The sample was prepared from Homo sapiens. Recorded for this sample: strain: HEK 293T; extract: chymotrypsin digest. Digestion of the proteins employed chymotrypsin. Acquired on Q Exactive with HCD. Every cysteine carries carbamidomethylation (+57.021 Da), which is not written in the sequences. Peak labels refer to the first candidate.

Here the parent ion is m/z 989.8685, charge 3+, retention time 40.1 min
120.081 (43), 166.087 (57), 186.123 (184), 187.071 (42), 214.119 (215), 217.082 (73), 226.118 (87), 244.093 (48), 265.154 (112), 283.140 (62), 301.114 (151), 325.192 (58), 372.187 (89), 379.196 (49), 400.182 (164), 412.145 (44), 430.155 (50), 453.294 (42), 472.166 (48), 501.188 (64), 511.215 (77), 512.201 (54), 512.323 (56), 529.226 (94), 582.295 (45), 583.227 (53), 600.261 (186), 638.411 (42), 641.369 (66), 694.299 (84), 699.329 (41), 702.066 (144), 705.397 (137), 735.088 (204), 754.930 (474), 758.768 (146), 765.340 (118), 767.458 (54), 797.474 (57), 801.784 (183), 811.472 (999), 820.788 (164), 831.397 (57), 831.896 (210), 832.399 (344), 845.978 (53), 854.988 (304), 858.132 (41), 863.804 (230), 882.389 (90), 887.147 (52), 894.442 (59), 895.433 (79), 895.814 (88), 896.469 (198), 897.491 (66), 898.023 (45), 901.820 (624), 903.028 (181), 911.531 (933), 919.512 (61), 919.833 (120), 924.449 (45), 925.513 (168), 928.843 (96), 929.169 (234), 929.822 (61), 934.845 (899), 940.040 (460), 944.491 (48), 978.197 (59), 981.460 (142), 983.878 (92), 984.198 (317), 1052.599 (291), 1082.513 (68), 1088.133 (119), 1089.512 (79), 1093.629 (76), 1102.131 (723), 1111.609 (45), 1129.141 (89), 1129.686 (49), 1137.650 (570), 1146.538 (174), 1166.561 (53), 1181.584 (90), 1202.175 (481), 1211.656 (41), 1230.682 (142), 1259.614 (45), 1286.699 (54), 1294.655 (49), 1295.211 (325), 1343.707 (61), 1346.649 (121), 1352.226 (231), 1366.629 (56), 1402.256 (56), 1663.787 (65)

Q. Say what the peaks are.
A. {"166.087": "y1", "265.154": "y2", "379.196": "y3", "694.299": "y6", "765.340": "y7", "1089.512": "y10", "1146.538": "y11", "1259.614": "y12", "1346.649": "y13", "453.294": "b4", "638.411": "b6", "767.458": "b7", "512.323": "b9^2", "641.369": "b11^2", "705.397": "b12^2", "754.930": "b13^2", "811.472": "b14^2", "854.988": "b15^2", "911.531": "b16^2", "940.040": "b17^2", "1052.599": "b19^2", "1102.131": "b20^2", "1137.650": "b21^2", "1202.175": "b22^2", "1230.682": "b23^2", "1295.211": "b24^2", "1352.226": "b25^2", "845.978": "b15-18^2", "903.028": "b16-17^2", "1093.629": "b20-17^2", "1129.141": "b21-17^2", "1286.699": "b24-17^2", "1343.707": "b25-17^2", "983.878": "p-18^3", "984.198": "p-17^3", "186.123": "int KG", "187.071": "int EG", "214.119": "int NV", "226.118": "int PQ", "244.093": "int EN", "283.140": "int GPQ", "301.114": "int GEN", "400.182": "int GENV", "430.155": "int EGEN", "120.081": "immonium F"}

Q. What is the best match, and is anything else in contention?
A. APRKGKEKKEEQVISLGPQVAEGENVF
Reliability: firm
Not ruled out: none in contention

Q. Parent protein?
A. Small ribosomal subunit protein uS11 (RPS14, P62263), residues 2 to 28.

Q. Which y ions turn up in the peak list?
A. y1, y2, y3, y6, y7, y10, y11, y12 and y13.

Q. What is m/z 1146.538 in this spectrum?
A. Peak m/z 1146.538 -> y11: the last 11 residues (GPQVAEGENVF), charge 1+.